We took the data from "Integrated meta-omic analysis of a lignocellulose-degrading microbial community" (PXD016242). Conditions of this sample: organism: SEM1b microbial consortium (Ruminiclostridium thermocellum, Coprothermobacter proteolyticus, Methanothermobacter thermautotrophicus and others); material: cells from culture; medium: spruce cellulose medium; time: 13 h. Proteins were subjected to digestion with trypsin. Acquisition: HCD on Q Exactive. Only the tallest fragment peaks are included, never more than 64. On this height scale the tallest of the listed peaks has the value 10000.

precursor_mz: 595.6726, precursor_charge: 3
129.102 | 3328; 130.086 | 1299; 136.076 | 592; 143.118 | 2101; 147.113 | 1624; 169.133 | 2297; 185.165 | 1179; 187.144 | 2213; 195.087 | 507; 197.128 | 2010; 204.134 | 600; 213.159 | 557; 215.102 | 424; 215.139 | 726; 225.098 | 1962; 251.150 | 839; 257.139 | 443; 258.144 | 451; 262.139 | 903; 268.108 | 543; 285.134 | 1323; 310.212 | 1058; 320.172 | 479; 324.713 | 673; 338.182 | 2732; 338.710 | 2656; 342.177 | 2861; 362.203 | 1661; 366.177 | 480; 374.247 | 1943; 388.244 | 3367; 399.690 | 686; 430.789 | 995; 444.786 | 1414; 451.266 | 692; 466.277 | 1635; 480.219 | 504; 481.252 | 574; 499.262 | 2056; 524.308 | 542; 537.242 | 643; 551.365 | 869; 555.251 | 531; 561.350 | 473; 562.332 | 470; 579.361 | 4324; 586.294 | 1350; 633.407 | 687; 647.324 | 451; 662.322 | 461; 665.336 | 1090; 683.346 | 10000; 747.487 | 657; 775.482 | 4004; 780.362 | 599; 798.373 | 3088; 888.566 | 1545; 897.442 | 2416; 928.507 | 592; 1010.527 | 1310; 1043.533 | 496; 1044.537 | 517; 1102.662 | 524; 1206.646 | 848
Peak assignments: 129.102 -> y(1)-H2O, 130.086 -> y(1)-NH3, 147.113 -> y(1), 169.133 -> int. PV-CO, 185.165 -> int. VI-CO, 195.087 -> int. HG, 197.128 -> int. PV, 204.134 -> y(2), 213.159 -> int. VI, 215.102 -> int. VD, 225.098 -> int. SH, 251.150 -> int. HL, 285.134 -> y(6)-NH3++, 310.212 -> int. LPV, 320.172 -> int. LSH-H2O, 338.182 -> int. LSH, 338.710 -> b(6)++, 342.177 -> y(7)++, 362.203 -> y(4), 388.244 -> b(7)++, 399.690 -> y(8)++, 444.786 -> b(8)++, 451.266 -> int. LSHL, 466.277 -> b(4), 480.219 -> int. PSHGT, 481.252 -> y(5)-H2O, 499.262 -> y(5), 524.308 -> int. PVIVD, 537.242 -> int. PSHGTG, 551.365 -> a(5), 561.350 -> b(5)-H2O, 562.332 -> b(5)-NH3, 579.361 -> b(5), 586.294 -> y(6), 665.336 -> y(7)-H2O, 683.346 -> y(7), 747.487 -> a(7), 775.482 -> b(7), 780.362 -> y(8)-H2O, 798.373 -> y(8), 888.566 -> b(8), 897.442 -> y(9), 1010.527 -> y(10), 1102.662 -> b(10), 1206.646 -> y(12)
Top hit: KLSHLPVIVDPSHGTGK - 99%
Formula: C80H133N23O23
Error: +0.8 ppm
Intensity explained: 83%
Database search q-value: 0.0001
Protein: Phospho-2-dehydro-3-deoxyheptonate aldolase AroF (aroF, L7VNE2)
Location: 260-276
Observed mass: 1783.996 Da